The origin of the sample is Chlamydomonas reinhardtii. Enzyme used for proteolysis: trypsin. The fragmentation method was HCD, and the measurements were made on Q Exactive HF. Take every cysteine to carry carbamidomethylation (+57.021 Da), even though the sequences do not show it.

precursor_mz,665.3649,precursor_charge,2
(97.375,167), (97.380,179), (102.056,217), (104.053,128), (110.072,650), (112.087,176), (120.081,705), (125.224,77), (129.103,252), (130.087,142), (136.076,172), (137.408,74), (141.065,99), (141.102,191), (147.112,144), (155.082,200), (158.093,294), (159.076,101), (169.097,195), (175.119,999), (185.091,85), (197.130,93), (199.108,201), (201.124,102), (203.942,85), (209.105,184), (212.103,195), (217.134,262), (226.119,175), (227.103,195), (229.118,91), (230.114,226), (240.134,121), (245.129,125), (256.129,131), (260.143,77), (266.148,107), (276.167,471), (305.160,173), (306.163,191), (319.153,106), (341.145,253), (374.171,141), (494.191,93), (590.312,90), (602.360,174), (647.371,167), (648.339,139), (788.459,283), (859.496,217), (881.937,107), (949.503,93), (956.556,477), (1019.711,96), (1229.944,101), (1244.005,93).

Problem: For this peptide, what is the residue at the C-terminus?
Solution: R, arginine.

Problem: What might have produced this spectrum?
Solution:
1) FPEPASVSVQLR - 99%

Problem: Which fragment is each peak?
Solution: 102.056 imm. E, 112.087 imm. R-NH3, 120.081 imm. F, 158.093 y(1)-NH3, 175.119 y(1), 217.134 a(2), 245.129 b(2), 256.129 internal PAS, 374.171 b(3), 602.360 y(5), 788.459 y(7), 859.496 y(8), 956.556 y(9)

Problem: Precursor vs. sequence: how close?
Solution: The error is +4.8 ppm relative to the theoretical m/z of 665.3617.

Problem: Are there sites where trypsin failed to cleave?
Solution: It has none.